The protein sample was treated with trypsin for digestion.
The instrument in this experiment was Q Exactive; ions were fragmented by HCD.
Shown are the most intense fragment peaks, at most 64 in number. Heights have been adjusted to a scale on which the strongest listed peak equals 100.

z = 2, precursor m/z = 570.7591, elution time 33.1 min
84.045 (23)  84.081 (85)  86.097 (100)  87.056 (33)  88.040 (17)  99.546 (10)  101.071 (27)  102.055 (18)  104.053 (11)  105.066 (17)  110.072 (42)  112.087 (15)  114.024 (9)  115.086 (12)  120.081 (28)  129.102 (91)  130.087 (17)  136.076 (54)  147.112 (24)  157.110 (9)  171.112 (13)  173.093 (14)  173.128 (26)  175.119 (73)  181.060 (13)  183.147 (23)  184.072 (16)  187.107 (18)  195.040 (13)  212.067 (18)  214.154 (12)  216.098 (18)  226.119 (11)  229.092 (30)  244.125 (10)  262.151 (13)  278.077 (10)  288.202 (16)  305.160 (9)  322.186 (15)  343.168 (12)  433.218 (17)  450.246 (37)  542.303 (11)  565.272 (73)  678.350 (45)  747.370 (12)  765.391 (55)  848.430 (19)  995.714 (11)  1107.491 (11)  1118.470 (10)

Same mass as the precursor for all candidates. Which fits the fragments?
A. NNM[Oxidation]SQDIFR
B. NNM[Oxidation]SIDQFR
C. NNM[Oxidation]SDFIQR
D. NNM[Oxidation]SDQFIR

NNM[Oxidation]SIDQFR, listed as B.

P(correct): 99%
Peaks accounted for: 84.045 Q-NH3 immonium, 86.097 L/I immonium, 87.056 a1, 88.040 D immonium, 101.071 Q immonium, 104.053 M immonium, 112.087 R-NH3 immonium, 120.081 F immonium, 157.110 y1-H2O, 175.119 y1, 212.067 b2-NH3, 229.092 b2, 305.160 y2-NH3, 322.186 y2, 433.218 y3-NH3, 450.246 y3, 565.272 y4, 678.350 y5, 747.370 y6-H2O, 765.391 y6, 848.430 y7-CH4SO